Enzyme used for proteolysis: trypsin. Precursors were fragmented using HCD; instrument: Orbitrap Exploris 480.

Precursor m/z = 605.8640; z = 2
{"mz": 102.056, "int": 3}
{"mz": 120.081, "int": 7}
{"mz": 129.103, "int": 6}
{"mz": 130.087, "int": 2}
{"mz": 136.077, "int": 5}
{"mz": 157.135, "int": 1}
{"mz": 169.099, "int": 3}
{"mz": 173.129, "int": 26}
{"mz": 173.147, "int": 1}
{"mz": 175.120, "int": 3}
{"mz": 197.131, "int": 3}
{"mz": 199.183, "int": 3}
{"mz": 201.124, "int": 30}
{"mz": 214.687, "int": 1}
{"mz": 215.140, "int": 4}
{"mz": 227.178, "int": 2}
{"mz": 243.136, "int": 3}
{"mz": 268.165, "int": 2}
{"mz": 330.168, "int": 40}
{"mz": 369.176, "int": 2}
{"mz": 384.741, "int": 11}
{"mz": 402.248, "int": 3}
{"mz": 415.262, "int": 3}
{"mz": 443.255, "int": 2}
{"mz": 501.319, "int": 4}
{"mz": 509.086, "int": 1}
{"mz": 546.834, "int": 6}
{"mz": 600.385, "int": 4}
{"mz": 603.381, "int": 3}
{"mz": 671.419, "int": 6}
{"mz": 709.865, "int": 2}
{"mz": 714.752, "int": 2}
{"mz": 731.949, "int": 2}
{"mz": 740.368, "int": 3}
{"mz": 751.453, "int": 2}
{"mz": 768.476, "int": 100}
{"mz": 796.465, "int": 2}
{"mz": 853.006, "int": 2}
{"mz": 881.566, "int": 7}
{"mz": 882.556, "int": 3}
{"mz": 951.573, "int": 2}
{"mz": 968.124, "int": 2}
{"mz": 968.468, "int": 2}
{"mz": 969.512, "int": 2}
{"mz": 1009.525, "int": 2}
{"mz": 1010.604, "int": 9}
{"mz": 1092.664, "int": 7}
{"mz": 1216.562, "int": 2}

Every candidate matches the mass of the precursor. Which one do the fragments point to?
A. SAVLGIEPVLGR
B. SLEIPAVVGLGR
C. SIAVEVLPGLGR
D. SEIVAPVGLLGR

B, namely SLEIPAVVGLGR. Ion types: b and y; matched: 1 for A, 12 for B, 4 for C and 3 for D.

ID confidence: 99%
Peak labels: 102.056: imm E; 169.099: int PA; 173.129: a2; 175.120: y1; 201.124: b2; 215.140: int LE-CO; 243.136: int LE; 268.165: int PAV; 330.168: b3; 384.741: y8^2; 402.248: y4; 443.255: b4; 501.319: y5; 600.385: y6; 671.419: y7; 751.453: y8-NH3; 768.476: y8; 881.566: y9; 1010.604: y10